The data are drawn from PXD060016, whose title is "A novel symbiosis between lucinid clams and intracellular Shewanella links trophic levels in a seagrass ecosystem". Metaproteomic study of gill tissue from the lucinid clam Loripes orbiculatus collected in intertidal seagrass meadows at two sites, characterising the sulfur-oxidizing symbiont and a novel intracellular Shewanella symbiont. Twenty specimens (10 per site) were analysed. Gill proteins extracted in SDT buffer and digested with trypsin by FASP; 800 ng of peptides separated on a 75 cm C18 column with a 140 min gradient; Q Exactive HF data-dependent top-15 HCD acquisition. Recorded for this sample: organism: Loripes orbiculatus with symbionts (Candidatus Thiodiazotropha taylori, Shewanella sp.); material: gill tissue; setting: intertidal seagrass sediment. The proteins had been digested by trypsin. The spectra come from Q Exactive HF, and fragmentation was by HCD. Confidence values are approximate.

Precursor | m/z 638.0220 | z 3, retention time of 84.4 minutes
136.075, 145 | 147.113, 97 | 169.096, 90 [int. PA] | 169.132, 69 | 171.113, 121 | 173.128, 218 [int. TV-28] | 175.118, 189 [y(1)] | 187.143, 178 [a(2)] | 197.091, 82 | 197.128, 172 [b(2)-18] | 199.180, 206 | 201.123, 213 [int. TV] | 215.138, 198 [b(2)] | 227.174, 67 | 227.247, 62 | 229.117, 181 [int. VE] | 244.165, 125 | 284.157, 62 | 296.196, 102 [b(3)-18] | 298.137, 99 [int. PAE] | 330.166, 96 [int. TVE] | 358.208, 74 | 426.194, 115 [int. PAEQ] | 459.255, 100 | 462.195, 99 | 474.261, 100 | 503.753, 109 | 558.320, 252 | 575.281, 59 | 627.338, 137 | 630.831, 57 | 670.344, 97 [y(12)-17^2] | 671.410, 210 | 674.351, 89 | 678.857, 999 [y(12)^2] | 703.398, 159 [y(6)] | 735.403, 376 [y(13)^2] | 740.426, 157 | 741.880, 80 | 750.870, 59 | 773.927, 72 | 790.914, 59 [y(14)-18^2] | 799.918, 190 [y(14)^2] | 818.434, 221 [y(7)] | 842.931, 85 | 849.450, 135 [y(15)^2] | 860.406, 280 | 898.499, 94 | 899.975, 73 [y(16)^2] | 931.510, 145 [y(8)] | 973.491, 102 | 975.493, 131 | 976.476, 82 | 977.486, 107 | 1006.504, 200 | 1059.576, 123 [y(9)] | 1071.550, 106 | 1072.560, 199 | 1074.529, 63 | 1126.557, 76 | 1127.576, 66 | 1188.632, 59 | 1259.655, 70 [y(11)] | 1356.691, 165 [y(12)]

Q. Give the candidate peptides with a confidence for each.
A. LTVELPAEQIDAEVTKR [0.90]